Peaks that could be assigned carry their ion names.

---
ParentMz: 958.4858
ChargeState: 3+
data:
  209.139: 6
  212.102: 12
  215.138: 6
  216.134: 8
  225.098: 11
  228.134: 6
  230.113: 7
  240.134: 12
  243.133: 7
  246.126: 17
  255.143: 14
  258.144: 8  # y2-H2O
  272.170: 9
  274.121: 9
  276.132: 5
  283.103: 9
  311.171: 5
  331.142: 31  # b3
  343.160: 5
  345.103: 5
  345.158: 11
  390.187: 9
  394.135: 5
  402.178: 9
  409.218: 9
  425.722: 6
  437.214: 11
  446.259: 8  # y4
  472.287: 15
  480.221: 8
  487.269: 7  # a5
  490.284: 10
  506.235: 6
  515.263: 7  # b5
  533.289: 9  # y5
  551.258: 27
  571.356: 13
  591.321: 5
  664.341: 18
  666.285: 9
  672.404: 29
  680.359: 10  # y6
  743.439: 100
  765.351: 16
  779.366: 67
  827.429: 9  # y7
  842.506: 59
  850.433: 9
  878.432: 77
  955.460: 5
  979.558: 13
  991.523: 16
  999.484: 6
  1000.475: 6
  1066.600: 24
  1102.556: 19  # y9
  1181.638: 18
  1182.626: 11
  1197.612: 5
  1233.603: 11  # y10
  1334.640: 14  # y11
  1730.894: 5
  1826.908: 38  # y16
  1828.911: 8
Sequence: GIC(+57.02)IALGM(+15.99)SKPPANITMFQFFSGIEK
Probability: 0.90
Competing matches: none found
Calculated mass: 2872.4326 Da | Precursor error: +1.0 ppm | Explained intensity: 17% | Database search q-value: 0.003 | Protein: Protein FAM98A (Fam98a, Q5FWT1) | Observed mass: 2872.436 Da | Residues whose order the peaks leave open: G1-C3, I4-A5, L6-K10, P11-I15, F18-Q19, G23-K26

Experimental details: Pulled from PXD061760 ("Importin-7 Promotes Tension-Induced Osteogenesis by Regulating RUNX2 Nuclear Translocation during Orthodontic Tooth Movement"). The sample derives from Rattus norvegicus. Experimental condition: material: bone marrow mesenchymal stem cells (lysate); pull-down: anti-IPO7 antibody; extract: immunoprecipitate. Protease for the digest: trypsin. For these measurements the instrument was Q Exactive. Note that fragments of known charge are reported as if singly charged.